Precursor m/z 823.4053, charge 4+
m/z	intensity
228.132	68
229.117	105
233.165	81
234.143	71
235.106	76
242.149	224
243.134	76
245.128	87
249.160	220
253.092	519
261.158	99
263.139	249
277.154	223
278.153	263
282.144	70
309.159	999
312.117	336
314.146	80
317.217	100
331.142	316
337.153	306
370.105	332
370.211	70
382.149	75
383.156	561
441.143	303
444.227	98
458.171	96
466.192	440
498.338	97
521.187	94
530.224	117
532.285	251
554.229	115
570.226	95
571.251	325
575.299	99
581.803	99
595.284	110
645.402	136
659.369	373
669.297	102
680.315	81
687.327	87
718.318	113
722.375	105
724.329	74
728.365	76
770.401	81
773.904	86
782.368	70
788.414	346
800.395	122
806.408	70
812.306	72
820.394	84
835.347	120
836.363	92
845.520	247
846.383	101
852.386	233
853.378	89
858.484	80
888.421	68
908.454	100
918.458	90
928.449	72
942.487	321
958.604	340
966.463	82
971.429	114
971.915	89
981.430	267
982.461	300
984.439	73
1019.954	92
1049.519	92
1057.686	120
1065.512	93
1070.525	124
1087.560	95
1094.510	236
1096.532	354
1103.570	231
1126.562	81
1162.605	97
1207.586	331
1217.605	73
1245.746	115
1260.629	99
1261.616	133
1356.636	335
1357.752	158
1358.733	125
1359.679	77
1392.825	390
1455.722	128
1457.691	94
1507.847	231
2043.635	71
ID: ELGC[Carbamidomethyl]RATYIQ[Deamidated]TIEEGINTHTHAAKDFWK
Posterior probability: 15%
Alternative assignments: ELGC[Carbamidomethyl]R[Deamidated]ATYIQTIEEGINTHTHAAKDFWK 10%; ELGC[Carbamidomethyl]RATYIQTIEEGINTHTHAAKDFWK as its M+1 isotope 5%
Annotation (first sequence): 1094.51 is b19++, 1103.57 is y9, 1455.72 is y12, 595.28 is y4, 1049.52 is y18++, 918.46 is b16++, 853.38 is b15-NH3++, 687.33 is b6, 966.46 is b17-H2O++, 728.37 is y12++, 243.13 is b2, 282.14 is b3-H2O

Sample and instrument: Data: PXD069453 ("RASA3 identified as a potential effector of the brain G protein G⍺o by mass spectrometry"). The sample originates from Mus musculus. Conditions of this sample: material: whole brain lysate immunoprecipitate; treatment: anti-Gαo IP, GTPγS; dose: 100 µM nucleotide; extract: gel plug in-gel tryptic digest. Digestion was done with trypsin. Acquisition: HCD on Q Exactive Plus.